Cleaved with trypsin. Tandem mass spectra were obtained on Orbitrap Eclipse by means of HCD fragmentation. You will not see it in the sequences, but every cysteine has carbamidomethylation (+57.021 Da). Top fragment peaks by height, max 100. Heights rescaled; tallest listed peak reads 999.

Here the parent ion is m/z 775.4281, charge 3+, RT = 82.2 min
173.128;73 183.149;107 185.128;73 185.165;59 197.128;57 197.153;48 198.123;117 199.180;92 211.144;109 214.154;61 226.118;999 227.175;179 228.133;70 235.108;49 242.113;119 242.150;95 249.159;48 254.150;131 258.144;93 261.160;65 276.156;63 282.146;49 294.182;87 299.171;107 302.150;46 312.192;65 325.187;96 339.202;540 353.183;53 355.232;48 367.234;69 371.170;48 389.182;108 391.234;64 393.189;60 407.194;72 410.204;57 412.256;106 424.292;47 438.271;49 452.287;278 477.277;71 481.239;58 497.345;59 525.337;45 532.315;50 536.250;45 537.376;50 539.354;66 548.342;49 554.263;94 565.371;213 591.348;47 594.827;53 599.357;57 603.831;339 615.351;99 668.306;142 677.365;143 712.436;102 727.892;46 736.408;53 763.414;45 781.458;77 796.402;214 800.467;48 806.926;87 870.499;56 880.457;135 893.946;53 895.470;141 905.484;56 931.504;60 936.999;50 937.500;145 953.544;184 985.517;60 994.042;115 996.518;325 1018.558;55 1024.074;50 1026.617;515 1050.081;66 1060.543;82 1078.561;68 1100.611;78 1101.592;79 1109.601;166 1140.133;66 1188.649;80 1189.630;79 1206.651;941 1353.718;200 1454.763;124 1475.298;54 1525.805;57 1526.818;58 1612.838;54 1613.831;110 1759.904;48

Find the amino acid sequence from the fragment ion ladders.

The precursor at m/z 775.4281 with charge 3+ has a neutral mass of 2323.262 Da.

y ions in order from the C-terminus, measured from water plus a proton (19.018):
y2 276.156: +257.138 = perhaps E + K, or R + T (order unknown)
y3 407.194: +131.038 = M
y4 554.263: +147.069 = F
y5 668.306: +114.043 = N
y6 796.402: +128.096 = K
y7 895.470: +99.068 = V
y8 996.518: +101.048 = T
y9 1109.601: +113.083 = L/I
y10 1206.651: +97.050 = P
y11 1353.718: +147.067 = F
y12 1454.763: +101.045 = T
y13 1525.805: +71.042 = A
y14 1612.838: +87.033 = S
y15 1759.904: +147.066 = F
From the end of the y ladder to the whole peptide (MH+): 564.37 = an unresolved gap

b ladder as read from the N-terminus, with a proton (1.007) as the base:
b2 226.118: +225.111 = perhaps P + Q (order unknown)
b3 339.202: +113.084 = L/I
b4 452.287: +113.085 = L/I
b5 565.371: +113.084 = L/I
b6 712.436: +147.065 = F

Result: [225.111 Da]LLLFSATFPLTVKNFM[257.138 Da], incomplete where a mass is shown. Mass does not tell L from I, so L stands for either.

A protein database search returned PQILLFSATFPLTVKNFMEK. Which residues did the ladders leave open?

225.111 = PQ (calculated 225.111)
257.138 = EK (calculated 257.138)
Whole peptide: calculated 2323.265 Da, measured 2323.262.

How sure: 99%
Fragment ions: 276.16 y2, 407.19 y3, 554.26 y4, 668.31 y5, 796.40 y6, 895.47 y7, 996.52 y8, 1109.60 y9, 1206.65 y10, 603.83 y10++, 1353.72 y11, 677.37 y11++, 1454.76 y12, 727.89 y12++, 1525.81 y13, 763.41 y13++, 1612.84 y14, 806.93 y14++, 1759.90 y15, 880.46 y15++, 937.00 y16++, 1050.08 y18++, 226.12 b2, 339.20 b3, 452.29 b4, 565.37 b5, 712.44 b6, 258.14 y2-H2O, 389.18 y3-H2O, 536.25 y4-H2O, 1188.65 y10-H2O, 1189.63 y10-NH3, 594.83 y10-H2O++, 548.34 b5-NH3, 781.46 b7-H2O, 953.54 b9-H2O, 1100.61 b10-H2O, 1101.59 b10-NH3, 198.12 a2, 424.29 a4, 537.38 a5, 183.15 internal-PL-CO, 199.18 internal-IL-CO, 211.14 internal-PL, 214.15 internal-QI-CO, 227.18 internal-IL, 235.11 internal-FS, 242.15 internal-QI, 261.16 internal-LF, 294.18 internal-PLT-H2O, 312.19 internal-PLT, 355.23 internal-QIL, 539.35 internal-PLTVK, 1526.82 y13 iso1